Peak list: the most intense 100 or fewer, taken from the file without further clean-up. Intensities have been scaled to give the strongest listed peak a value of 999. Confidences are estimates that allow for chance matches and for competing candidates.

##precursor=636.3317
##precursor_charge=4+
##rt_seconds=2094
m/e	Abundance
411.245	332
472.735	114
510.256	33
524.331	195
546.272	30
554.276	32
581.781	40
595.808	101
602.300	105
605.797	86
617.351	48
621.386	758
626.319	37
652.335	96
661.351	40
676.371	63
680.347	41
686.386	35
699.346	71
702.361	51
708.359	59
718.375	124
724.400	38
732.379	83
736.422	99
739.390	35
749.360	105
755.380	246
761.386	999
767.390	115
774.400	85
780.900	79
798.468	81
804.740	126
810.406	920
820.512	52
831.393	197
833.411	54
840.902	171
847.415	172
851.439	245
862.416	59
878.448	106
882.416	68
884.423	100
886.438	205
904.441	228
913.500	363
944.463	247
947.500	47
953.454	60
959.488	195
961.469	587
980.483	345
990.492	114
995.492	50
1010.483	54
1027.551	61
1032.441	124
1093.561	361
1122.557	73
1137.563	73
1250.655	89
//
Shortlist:
1) LFENALRDYKAQLEDDPIVHR, probability 0.99
Modifications: none
Formula: C113H176N32O35
Calculated mass: 2541.2976 Da
Matched intensity: 56%
Backbone bonds with an ion: 14 of 20
Fragment assignments: 411.245 -> y(3); 524.331 -> y(4); 602.300 -> y(10)-H2O++; 621.386 -> y(5); 652.335 -> b(11)-H2O++; 661.351 -> b(11)++; 702.361 -> y(12)-NH3++; 718.375 -> y(18)+++; 736.422 -> y(6); 761.386 -> y(19)+++; 810.406 -> y(20)+++; 851.439 -> y(7); 959.488 -> b(8); 961.469 -> b(16)++; 980.483 -> y(8); 1093.561 -> y(9); 1122.557 -> b(9); 1250.655 -> b(10)

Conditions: The material is from Arabidopsis thaliana. Conditions of this sample: material: rosette leaf, StrepTactin affinity eluate. Peptides were generated by digestion with trypsin. The measurements were made on Q Exactive.